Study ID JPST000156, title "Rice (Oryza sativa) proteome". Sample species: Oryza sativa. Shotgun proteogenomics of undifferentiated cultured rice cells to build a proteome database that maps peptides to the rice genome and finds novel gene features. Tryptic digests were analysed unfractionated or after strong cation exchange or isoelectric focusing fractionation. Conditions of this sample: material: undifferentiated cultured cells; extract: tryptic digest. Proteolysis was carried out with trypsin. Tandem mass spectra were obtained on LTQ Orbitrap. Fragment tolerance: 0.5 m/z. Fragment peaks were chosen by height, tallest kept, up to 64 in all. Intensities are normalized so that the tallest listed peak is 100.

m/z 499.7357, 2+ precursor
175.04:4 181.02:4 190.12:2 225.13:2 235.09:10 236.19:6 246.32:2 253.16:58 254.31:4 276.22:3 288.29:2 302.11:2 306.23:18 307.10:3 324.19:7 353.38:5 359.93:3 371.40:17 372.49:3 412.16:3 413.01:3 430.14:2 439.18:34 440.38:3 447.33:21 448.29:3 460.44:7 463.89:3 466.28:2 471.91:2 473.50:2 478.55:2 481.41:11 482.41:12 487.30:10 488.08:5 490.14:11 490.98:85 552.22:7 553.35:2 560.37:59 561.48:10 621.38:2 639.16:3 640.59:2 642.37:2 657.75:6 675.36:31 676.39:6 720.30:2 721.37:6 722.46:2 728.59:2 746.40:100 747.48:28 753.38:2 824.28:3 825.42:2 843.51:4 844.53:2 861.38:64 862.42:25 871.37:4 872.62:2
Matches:
1) HDADLSNAR - 0.99
Formula: C39H63N15O16; Theoretical neutral mass: 997.4577 Da; Precursor mass error: -0.9 ppm; Residues whose order the peaks leave open: S6-N7
Peak identities:
175.04 → y1 +R
447.33 → y4 +SNA
560.37 → y5 +L
675.36 → y6 +D
746.40 → y7 +A
861.38 → y8 +D
253.16 → b2 +HD
324.19 → b3 +A
439.18 → b4 +D
552.22 → b5 +L
753.38 → b7 +SN
824.28 → b8 +A
430.14 → y4-NH3
843.51 → y8-H2O
235.09 → b2-H2O
306.23 → b3-H2O
621.38 → b6-H2O
225.13 → a2
490.98 → parent-H2O²⁺
440.38 → b4 13C
448.29 → y4 13C
553.35 → b5 13C
561.48 → y5 13C
676.39 → y6 13C
747.48 → y7 13C
844.53 → y8-H2O 13C
862.42 → y8 13C